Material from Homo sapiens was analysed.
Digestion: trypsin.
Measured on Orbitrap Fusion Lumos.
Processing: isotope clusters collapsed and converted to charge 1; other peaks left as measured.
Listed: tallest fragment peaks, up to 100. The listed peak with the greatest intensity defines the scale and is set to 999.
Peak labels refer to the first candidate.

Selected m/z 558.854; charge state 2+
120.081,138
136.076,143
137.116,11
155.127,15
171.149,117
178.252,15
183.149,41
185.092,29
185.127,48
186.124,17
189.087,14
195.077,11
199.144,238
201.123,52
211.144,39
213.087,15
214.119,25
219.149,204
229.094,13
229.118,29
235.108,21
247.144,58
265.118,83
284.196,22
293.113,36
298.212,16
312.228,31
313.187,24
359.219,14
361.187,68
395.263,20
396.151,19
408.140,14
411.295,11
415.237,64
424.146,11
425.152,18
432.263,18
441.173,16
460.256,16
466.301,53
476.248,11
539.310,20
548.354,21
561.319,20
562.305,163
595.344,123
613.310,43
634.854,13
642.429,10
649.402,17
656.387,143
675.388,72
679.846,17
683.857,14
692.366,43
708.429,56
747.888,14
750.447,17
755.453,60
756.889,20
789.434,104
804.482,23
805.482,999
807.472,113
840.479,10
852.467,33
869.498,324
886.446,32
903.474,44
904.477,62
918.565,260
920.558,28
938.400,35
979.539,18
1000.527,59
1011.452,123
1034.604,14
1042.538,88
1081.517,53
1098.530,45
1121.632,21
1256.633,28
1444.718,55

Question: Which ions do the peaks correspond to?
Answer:
* 805.482 = y7
* 918.565 = y8
* 199.144 = b2
* 595.344 = y5
* 171.149 = a2
* 708.429 = y6
* 466.301 = y4
* 185.127 = y1
* 312.228 = b3
* 395.263 = y3
* 298.212 = y2

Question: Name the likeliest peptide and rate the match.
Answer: VVLPIEAPIR(+10) (99%)

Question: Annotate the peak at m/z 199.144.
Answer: m/z 199.144 is assigned as b2, that is, the first 2 residues (VV), charge 1+.